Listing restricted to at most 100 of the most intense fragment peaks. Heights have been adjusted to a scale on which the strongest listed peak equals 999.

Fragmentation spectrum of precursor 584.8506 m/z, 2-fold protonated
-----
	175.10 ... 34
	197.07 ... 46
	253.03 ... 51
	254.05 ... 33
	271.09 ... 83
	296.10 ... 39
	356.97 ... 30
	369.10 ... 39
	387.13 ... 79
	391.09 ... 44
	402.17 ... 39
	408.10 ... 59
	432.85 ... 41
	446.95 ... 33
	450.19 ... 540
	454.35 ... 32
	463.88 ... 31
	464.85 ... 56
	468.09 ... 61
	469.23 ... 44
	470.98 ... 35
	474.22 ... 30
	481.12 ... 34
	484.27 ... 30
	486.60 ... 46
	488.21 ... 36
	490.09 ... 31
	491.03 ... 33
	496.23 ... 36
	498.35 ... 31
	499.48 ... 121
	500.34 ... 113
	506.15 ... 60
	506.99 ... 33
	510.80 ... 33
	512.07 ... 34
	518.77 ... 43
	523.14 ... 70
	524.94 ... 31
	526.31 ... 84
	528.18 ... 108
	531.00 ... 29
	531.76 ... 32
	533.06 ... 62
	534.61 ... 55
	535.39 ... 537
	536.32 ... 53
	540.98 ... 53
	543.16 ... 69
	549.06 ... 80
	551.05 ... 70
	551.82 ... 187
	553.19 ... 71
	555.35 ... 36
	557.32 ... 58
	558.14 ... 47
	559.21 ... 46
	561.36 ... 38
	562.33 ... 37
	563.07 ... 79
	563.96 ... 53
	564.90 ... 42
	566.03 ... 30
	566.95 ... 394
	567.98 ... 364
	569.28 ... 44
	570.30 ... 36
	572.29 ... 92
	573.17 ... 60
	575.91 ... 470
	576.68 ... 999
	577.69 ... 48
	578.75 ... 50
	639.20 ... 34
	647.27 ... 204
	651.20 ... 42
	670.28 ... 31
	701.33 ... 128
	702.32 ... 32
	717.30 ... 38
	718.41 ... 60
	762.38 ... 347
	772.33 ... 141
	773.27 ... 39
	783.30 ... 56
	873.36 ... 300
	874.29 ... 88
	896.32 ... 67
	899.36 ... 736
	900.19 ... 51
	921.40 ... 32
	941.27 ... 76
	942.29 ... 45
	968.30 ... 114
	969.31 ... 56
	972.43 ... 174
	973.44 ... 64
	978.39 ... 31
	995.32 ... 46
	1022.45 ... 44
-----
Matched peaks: 402.17 [y4+]; 572.29 [y6+ +GL]; 701.33 [y7+ +E]; 772.33 [y8+ +A]; 873.36 [y9+ +T]; 972.43 [y10+ +V]; 535.39 [y11++ +P]; 197.07 [b2+ +VP]; 296.10 [b3+ +V]; 468.09 [b5+ +TA]; 1022.45 [b11+]; 526.31 [y11-H2O++]; 450.19 [b5-H2O+]; 369.10 [a4+]; 575.91 [parent-H2O++]; 576.68 [parent-NH3++]; 702.32 [y7+ isotope]; 773.27 [y8+ isotope]; 874.29 [y9+ isotope]; 973.44 [y10+ isotope]
Potential peptides:
1. VPVTAEGLAAIK [near certain]
Modified residues: none; Monoisotopic mass: 1167.6863 Da; Bonds covered: 8 of 11; Protein's organism: Escherichia coli; Order not fixed by the main ion series: G7-L8, A9-I11

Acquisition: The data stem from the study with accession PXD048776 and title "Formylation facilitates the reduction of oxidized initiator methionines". The sample analysed here came from Escherichia coli. Sample conditions: method: C18 nanoLC, Orbitrap Fusion Lumos, positive mode, DDA CID. The protein sample was treated with trypsin for digestion. Fragmentation was carried out by CID. MS2 resolution: low (0.5 m/z tolerance).